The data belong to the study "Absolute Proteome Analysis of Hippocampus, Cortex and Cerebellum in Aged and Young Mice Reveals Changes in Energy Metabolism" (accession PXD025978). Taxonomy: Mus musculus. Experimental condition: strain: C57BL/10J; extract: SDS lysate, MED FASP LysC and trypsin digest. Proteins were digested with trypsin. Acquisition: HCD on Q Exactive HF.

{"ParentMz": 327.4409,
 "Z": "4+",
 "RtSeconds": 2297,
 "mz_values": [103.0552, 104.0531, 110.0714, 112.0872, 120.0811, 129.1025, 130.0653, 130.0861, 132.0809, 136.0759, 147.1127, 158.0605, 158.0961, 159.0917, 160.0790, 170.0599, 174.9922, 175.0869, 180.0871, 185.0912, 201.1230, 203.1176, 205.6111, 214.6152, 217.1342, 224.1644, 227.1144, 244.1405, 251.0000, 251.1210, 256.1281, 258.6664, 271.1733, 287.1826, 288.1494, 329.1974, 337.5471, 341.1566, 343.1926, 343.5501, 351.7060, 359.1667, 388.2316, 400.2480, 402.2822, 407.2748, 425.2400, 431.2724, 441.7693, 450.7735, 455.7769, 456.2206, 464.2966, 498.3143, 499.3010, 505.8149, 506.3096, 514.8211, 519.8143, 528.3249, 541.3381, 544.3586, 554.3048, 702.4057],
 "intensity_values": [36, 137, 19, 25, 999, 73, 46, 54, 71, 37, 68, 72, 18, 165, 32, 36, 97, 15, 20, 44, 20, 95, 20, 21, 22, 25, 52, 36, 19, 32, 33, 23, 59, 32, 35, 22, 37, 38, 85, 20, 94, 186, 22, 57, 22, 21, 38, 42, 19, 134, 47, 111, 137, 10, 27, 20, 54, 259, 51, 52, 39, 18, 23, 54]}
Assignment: FMTNRLLQRK
Confidence: near certain, 99%
PTMs: none; Theoretical neutral mass: 1305.7340 Da; Explained intensity: 45%; Bond coverage: 6 of 9
Interpreted peaks: 120.0811 -> imm F | 514.8211 -> y8²⁺ | 464.2966 -> y7²⁺ | 104.0531 -> imm M | 129.1025 -> y1-H2O | 147.1127 -> y1 | 130.0861 -> y1-NH3 | 506.3096 -> y8-NH3²⁺ | 431.2724 -> y3 | 251.1210 -> a2 | 112.0872 -> imm R-NH3 | 407.2748 -> y6²⁺ | 343.5501 -> y8³⁺ | 505.8149 -> y8-H2O²⁺ | 544.3586 -> y4
Another precursor seems to contribute: SRDPFWNRVK (4+), giving 244.1405 -> b2 | 359.1667 -> b3 | 402.2822 -> y3 | 456.2206 -> b4 | 702.4057 -> y5